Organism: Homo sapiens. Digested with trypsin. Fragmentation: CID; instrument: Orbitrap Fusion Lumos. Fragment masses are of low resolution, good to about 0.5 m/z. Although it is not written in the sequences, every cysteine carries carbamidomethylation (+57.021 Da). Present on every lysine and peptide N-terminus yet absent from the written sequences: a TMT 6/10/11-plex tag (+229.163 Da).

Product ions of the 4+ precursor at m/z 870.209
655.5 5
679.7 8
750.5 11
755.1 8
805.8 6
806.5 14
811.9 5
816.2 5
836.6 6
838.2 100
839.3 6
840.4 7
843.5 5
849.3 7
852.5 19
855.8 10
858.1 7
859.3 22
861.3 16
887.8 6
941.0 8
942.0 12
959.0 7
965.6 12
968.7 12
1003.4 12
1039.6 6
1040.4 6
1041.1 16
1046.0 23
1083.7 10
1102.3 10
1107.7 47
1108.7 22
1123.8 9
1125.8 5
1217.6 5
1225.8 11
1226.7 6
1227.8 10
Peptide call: unknown